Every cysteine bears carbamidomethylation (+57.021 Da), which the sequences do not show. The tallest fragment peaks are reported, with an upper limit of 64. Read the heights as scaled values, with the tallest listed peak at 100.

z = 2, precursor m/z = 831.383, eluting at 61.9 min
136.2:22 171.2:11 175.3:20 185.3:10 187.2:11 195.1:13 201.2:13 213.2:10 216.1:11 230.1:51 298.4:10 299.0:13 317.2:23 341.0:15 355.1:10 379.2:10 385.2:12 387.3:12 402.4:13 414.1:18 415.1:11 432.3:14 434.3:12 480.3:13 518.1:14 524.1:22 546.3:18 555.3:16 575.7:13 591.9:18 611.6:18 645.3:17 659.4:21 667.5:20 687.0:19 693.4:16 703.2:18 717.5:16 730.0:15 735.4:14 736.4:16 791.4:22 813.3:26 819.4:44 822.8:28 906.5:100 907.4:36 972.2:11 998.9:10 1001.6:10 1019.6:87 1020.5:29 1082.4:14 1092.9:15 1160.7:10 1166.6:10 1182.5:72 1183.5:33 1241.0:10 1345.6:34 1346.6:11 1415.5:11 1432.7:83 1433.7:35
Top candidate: TQSYYLSCLNEQR [0.99]
PTMs: only the fixed ones | Chemical formula: C70H108N20O25S | Calculated mass: 1660.7515 Da | Backbone bonds with an ion: 10 of 12 | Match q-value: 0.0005 | Protein's organism: Danio rerio | Measured neutral mass: 1660.751 Da
Peak annotations: 906.5 (y7), 1019.6 (y8), 1432.7 (y11), 1182.5 (y9), 230.1 (b2), 819.4 (y6), 907.4 (y7 isotope), 1433.7 (y11 isotope), 1345.6 (y10), 1183.5 (y9 isotope), 1020.5 (y8 isotope), 317.2 (b3), 136.2 (immonium Y), 659.4 (y5), 175.3 (y1), 591.9 (y9 2+), 546.3 (y4), 432.3 (y3), 480.3 (b4), 1346.6 (y10 isotope), 213.2 (b2-NH3)

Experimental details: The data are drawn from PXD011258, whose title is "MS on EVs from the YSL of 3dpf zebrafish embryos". Sampled organism(s): Danio rerio. Experimental condition: material: extracellular vesicles. Digestion: trypsin. MS2 spectra: HCD, acquired on LTQ Orbitrap. The fragment scans are low resolution (about ±0.5 m/z).